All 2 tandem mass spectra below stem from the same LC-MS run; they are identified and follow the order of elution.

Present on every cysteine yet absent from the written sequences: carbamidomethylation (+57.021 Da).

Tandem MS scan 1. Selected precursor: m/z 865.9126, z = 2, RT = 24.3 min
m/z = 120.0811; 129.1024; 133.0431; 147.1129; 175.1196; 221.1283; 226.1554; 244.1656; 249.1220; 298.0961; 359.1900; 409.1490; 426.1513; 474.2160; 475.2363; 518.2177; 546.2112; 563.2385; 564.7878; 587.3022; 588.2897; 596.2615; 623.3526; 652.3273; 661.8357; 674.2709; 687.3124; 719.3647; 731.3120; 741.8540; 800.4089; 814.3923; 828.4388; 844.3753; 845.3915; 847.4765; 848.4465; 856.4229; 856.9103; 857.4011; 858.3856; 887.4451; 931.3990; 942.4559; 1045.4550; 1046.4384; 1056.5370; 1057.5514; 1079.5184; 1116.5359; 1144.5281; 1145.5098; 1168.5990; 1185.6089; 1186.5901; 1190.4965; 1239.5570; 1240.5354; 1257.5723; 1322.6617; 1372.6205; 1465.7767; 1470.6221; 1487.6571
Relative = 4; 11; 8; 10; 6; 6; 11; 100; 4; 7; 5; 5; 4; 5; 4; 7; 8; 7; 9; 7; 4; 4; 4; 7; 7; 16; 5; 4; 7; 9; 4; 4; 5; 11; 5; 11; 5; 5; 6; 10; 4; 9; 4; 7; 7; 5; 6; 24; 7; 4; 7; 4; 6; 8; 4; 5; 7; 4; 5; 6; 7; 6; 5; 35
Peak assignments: 147.1129 is y1, 244.1656 is y2, 359.1900 is y3, 474.2160 is y4, 587.3022 is y5, 800.4089 is y7, 887.4451 is y8, 1057.5514 is y10, 1185.6089 is y11, 1322.6617 is y12, 661.8357 is y12²⁺, 741.8540 is y13²⁺, 249.1220 is b2, 409.1490 is b3, 546.2112 is b4, 674.2709 is b5, 844.3753 is b7, 931.3990 is b8, 1045.4550 is b9, 1144.5281 is b10, 1372.6205 is b12, 1487.6571 is b13, 129.1024 is y1-H2O, 226.1554 is y2-H2O, 1168.5990 is y11-NH3, 1470.6221 is b13-NH3, 221.1283 is a2, 518.2177 is a4, 856.9103 is precursor-H2O²⁺, 857.4011 is precursor-NH3²⁺, 298.0961 is internal-CH, 426.1513 is internal-CHQ, 120.0811 is F immonium, 133.0431 is C(cam) immonium
Sequence: TFCHQGLSNVLDDPK
Chance of being right: 99%
Molecular formula: C74H115N21O25S
Protein's organism: Homo sapiens

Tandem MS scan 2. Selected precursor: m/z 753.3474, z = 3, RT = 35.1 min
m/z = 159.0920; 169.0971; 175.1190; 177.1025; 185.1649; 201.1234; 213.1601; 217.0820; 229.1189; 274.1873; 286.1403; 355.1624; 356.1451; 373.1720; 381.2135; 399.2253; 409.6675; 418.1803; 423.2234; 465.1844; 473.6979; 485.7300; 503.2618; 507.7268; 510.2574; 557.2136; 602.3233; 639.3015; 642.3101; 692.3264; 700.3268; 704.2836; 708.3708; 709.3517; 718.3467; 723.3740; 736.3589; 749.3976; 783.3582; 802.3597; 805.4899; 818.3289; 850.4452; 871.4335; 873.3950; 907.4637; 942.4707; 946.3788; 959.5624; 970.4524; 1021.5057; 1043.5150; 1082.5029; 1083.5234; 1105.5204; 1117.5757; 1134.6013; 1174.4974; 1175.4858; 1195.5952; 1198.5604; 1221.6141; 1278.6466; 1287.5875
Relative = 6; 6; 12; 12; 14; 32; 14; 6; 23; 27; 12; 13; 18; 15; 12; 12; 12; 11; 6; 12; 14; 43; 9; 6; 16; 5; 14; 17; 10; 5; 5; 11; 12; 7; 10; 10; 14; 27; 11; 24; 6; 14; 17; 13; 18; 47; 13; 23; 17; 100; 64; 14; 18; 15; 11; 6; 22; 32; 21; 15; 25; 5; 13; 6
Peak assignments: 423.2234 is y3, 510.2574 is y4, 639.3015 is y5, 802.3597 is y6, 873.3950 is y7, 970.4524 is y8, 485.7300 is y8²⁺, 1083.5234 is y9, 1198.5604 is y10, 700.3268 is y17³⁺, 557.2136 is b5, 704.2836 is b6, 818.3289 is b7, 409.6675 is b7²⁺, 946.3788 is b8, 473.6979 is b8²⁺, 1174.4974 is b10, 1287.5875 is b11, 465.1844 is b8-NH3²⁺, 503.2618 is internal-FNQL
Sequence: SAHTCFNQLDLPAYESFEK selected as M+1
Chance of being right: 90%
Molecular formula: C100H145N25O33S
Protein's organism: Homo sapiens
Likely co-fragmented peptide: GFQETAYGEFLSR (2+), giving 175.1190 is y1, 708.3708 is y6, 871.4335 is y7, 942.4707 is y8, 1043.5150 is y9

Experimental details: The biological source of the sample is Homo sapiens. Sample conditions: run type: fraction series; strain: Hep3B; material: cells; health: hepatocellular carcinoma; method: Q Exactive, data-dependent LC-MS/MS; fraction: fraction 5. Precursor fragmentation: HCD.